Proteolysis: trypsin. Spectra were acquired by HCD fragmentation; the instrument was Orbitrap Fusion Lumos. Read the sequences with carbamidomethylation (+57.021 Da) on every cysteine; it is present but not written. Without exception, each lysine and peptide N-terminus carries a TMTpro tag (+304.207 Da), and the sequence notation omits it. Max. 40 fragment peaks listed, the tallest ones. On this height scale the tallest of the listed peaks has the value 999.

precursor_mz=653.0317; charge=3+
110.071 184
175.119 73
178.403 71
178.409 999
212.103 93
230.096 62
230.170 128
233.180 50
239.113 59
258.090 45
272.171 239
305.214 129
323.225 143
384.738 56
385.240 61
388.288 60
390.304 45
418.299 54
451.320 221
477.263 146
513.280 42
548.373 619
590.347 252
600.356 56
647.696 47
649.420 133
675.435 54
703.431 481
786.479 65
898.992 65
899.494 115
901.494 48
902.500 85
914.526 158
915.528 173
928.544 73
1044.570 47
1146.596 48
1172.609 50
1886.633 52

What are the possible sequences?
  GDILPNPCHTPK - 0.99

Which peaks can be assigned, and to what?
451.320 -> y1, 548.373 -> y2, 649.420 -> y3, 786.479 -> y4, 477.263 -> b2, 590.347 -> b3, 703.431 -> b4, 914.526 -> b6, 384.738 -> y4-H2O 2+, 513.280 -> y6-H2O 2+, 675.435 -> a4, 212.103 -> PN internal, 230.096 -> PC-CO internal, 239.113 -> HT internal, 258.090 -> PC internal, 110.071 -> imm(H), 305.214 -> tag ion, 915.528 -> b6 isotope

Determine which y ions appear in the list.
y1, y2, y3 and y4.

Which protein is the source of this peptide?
Protein phosphatase Slingshot homolog 2 (SSH2, Q76I76), residues 770 to 781.

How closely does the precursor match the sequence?
Error -0.8 ppm vs. calculated m/z 653.0322.